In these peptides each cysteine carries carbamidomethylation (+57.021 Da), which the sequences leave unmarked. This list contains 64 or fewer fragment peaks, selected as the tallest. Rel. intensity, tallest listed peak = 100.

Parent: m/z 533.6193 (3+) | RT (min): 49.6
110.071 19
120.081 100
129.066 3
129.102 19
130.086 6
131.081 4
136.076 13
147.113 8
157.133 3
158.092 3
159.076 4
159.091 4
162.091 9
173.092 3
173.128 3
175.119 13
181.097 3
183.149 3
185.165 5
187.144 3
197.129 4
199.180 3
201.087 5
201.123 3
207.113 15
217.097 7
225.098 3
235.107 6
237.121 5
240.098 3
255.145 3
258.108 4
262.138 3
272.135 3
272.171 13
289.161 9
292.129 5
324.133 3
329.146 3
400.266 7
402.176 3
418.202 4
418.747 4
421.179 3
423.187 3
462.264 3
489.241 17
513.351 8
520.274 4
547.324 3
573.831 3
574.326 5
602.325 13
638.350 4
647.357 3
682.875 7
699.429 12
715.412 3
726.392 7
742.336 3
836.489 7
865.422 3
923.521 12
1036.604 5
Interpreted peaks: Imm-H 110.071 | Imm-F 120.081 | int(SA-CO) 131.081 | y1-NH3 158.092 | int(SA) 159.076 | Imm-W 159.091 | int(AE-CO) 173.092 | int(LS-CO) 173.128 | y1 175.119 | int(AE) 201.087 | int(LS) 201.123 | a2 207.113 | b2-H2O 217.097 | int(SH) 225.098 | b2 235.107 | int(EQ-H2O) 240.098 | y2-NH3 255.145 | int(EQ) 258.108 | y2 272.171 | int(AEQ) 329.146 | y3 400.266 | y6 2+ 418.747 | y7 2+ 462.264 | y4 513.351 | y9-H2O 2+ 573.831 | y9-NH3 2+ 574.326 | y10-H2O 2+ 638.350 | y10 2+ 647.357 | y11 2+ 682.875 | y5 699.429 | y12 2+ 726.392 | y6 836.489 | y7 923.521 | y8 1036.604
Assignment: FSAEQLSHWLKPR [very high]
PTMs: none
Elemental formula: C74H111N21O19
Calculated monoisotopic mass: 1597.8365 Da
Precursor mass error: -0.3 ppm
Cleavages seen: 11 of 12
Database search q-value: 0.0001
From protein: Bifunctional NAD(P)H-hydrate repair enzyme Nnr (nnr, P31806)
Position in protein: 233-245
Precursor neutral mass: 1597.836 Da

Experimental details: organism=Escherichia coli. Enzyme: trypsin. Setup: Q Exactive, HCD.